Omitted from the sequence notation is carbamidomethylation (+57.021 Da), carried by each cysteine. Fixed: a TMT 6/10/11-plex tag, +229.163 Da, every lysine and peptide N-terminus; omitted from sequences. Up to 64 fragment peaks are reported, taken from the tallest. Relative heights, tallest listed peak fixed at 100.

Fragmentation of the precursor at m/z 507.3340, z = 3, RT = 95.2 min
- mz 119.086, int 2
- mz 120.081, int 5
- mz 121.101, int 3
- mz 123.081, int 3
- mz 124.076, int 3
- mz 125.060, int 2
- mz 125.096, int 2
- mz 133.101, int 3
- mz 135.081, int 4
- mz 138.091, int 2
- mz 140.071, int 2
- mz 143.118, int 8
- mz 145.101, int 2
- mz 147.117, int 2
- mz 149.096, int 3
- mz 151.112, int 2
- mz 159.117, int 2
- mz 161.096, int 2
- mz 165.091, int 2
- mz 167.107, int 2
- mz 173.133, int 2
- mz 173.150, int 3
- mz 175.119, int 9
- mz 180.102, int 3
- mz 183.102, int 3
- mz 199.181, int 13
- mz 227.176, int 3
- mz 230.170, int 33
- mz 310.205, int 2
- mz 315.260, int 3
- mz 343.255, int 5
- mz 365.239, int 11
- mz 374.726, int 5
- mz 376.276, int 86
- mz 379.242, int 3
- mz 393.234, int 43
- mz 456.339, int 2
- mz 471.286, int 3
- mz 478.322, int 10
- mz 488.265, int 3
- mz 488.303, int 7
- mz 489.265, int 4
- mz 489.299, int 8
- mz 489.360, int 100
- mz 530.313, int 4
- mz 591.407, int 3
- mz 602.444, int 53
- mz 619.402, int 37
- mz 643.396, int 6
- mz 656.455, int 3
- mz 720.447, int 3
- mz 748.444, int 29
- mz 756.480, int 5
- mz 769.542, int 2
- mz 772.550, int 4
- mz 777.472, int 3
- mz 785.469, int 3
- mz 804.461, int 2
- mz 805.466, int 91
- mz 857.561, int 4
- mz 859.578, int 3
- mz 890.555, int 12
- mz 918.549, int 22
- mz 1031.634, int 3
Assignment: YLLEGILLK
Conf.: near certain, 99%
Mods: only the fixed ones
Molecular formula: C68[13C]8H128N12[15N]2O17
Theoretical neutral mass: 1518.9791 Da
Bonds covered: 7 of 8
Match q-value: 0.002
Source protein: DNA protection during starvation protein (dps, Q55024)
Residues: 148-156
Organism: Synechococcus elongatus
Observed mass: 1518.980 Da
Annotated peaks: 199.181 -> internal LL-CO, 227.176 -> internal LL, 230.170 -> intact tag, 365.239 -> a(1), 376.276 -> y(1), 393.234 -> b(1), 478.322 -> a(2), 488.303 -> b(2)-H2O, 489.360 -> y(2), 591.407 -> a(3), 602.444 -> y(3), 619.402 -> b(3), 720.447 -> a(4), 748.444 -> b(4), 772.550 -> y(5), 777.472 -> a(5), 805.466 -> b(5), 890.555 -> a(6), 918.549 -> b(6), 1031.634 -> b(7)

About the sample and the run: Sample from Synechococcus elongatus PCC 7942 = FACHB-805. Experimental condition: strain: PCC 7942; time: dusk; extract: soluble supernatant fraction. The digestion used trypsin. For these measurements the instrument was Orbitrap Fusion Lumos and fragmentation was done by HCD.